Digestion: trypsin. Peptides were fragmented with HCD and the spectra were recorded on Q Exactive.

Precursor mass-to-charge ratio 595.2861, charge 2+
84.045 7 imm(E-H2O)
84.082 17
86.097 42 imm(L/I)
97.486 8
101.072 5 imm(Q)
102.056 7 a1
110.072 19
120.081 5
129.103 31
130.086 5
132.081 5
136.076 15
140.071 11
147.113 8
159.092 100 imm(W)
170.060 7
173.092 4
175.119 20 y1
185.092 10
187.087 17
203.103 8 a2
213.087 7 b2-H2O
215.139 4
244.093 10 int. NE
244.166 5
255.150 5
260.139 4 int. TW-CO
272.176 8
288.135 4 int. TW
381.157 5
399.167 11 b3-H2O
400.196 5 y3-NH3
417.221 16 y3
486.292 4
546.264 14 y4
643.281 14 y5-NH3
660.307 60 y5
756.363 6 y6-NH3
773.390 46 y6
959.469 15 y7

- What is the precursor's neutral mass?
  Computed: 1188.558 Da. Method: (m/z − 1.00728) × 2.

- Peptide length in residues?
  Number of residues: 9.

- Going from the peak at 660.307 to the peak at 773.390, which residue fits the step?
  Peak-to-peak difference 113.083; matches leucine or isoleucine (L/I), residue mass 113.084.

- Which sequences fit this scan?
  ETWLNENQR
Reliability: 0.99

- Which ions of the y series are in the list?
  y1, y3, y4, y5, y6 and y7.

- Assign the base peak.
  m/z: 159.092 | Ion: imm(W) | Description: the immonium ion of tryptophan

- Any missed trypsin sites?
  None.